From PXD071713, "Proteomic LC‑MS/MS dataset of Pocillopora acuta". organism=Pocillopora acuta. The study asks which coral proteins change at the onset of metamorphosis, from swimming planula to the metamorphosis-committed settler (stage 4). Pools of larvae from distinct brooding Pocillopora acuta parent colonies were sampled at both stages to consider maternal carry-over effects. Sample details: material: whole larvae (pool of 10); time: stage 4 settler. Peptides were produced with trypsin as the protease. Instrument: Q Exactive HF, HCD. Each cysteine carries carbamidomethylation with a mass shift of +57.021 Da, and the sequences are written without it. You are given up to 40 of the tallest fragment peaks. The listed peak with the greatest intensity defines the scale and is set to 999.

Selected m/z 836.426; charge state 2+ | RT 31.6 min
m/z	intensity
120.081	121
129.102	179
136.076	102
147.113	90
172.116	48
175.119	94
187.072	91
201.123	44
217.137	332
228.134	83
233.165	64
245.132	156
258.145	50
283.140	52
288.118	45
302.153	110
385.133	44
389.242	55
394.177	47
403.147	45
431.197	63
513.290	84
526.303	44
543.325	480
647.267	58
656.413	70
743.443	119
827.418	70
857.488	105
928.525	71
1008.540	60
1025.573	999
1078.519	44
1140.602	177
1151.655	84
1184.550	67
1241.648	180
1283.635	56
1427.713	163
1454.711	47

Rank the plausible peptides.
#1 MLGETDPANSLPGTIR [firm]

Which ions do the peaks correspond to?
ion	m/z
y1	175.12
internal GE	187.07
internal SL	201.12
a2	217.14
b2	245.13
internal PAN	283.14
internal GET	288.12
b3	302.15
internal GETD	403.15
b4	431.20
y10^2+	513.29
y5-NH3	526.30
y5	543.33
b6	647.27
y6	656.41
y7	743.44
prec-H2O^2+	827.42
y8	857.49
y9	928.53
y10-NH3	1008.54
y10	1025.57
y11	1140.60
y12	1241.65
y14	1427.71

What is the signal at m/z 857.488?
The peak at m/z 857.488 is y8: the last 8 residues (NSLPGTIR), charge 1+.

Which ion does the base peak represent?
m/z 1025.573: y10, the last 10 residues (PANSLPGTIR), charge 1+.

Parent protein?
Nucleoside diphosphate kinase (pdam_00001646, A0A3M6UPM8, Pocillopora damicornis), residues 185 to 200; number of other genes with the same peptide: 1.